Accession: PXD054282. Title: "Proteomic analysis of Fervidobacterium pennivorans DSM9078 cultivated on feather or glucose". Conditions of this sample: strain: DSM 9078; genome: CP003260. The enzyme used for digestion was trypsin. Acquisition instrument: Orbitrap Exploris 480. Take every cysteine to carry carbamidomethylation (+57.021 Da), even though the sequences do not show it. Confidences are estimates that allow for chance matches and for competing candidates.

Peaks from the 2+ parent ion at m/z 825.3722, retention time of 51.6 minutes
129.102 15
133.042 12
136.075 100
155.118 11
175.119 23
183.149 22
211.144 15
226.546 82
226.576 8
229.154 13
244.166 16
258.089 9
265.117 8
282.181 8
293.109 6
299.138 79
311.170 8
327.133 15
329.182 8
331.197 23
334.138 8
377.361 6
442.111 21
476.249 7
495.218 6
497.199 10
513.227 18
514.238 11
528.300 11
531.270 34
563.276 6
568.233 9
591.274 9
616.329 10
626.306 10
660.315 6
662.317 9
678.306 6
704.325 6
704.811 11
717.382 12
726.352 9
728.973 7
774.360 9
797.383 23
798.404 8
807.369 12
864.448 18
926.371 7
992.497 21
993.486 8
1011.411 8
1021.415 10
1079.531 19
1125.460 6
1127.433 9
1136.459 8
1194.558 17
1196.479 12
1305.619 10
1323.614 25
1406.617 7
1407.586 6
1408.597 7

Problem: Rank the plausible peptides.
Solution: {"YYEDSGAFTGEVSPK": "99%"}

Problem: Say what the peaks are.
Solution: {"y_2 +PK": 244.166, "y_3 +S": 331.197, "y_6 +GEV": 616.329, "y_7 +T": 717.382, "y_8 +F": 864.448, "y_10 +GA": 992.497, "y_11 +S": 1079.531, "y_12 +D": 1194.558, "y_13 +E": 1323.614, "y_13++": 662.317, "b_2 +YY": 327.133, "y_1-H2O": 129.102, "y_11-H2O++": 531.270, "y_13-H2O": 1305.619, "a_2": 299.138, "immonium Y": 136.075}

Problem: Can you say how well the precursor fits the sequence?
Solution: The calculated value is m/z 825.3701, and the resulting error is +2.5 ppm.